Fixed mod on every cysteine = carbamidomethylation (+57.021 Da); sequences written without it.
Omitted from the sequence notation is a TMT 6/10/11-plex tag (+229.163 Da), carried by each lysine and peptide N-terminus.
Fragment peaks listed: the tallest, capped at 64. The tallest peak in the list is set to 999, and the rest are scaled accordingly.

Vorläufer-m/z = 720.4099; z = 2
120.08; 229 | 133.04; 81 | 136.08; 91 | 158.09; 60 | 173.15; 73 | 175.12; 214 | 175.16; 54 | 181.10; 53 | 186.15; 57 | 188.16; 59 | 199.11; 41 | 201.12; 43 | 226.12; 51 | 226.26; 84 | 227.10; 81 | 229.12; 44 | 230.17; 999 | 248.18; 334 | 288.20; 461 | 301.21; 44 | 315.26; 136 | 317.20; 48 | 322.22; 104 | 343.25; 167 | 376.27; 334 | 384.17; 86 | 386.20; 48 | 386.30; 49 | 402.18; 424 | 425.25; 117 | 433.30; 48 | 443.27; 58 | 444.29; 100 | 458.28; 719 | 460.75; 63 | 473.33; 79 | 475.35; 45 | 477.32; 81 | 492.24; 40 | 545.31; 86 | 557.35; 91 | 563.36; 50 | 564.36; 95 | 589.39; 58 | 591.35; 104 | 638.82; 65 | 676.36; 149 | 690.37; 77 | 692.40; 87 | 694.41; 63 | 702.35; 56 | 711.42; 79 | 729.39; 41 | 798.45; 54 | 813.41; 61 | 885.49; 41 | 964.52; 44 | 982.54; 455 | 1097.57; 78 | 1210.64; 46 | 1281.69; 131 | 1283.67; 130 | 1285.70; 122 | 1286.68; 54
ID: LDPSSFSTK [0.99]
Molecular formula: C59[13C]8H108N12[15N]2O20
Calculated mass: 1438.8073 Da
Share of listed intensity explained: 43%
Cleavages seen: 8 of 8
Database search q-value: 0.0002
Species: Homo sapiens
Observed mass: 1438.805 Da
Order not shown by the fragments: none
Peak labels: 120.08 [imm. F]; 230.17 [tag ion]; 315.26 [a1]; 343.25 [b1]; 376.27 [y1]; 458.28 [b2]; 477.32 [y2]; 564.36 [y3]; 711.42 [y4]; 729.39 [b5]; 798.45 [y5]; 885.49 [y6]; 982.54 [y7]; 1097.57 [y8]

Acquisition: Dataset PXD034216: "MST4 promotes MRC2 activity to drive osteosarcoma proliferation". Material from Homo sapiens was analysed. Recorded for this sample: strain: SaOS-2; material: osteosarcoma cells; tmt mix: MST4 overexpression and empty vector control, three replicates each. Digestion of the proteins employed trypsin. The peptide ions were fragmented by HCD; the mass spectrometer was Orbitrap Fusion.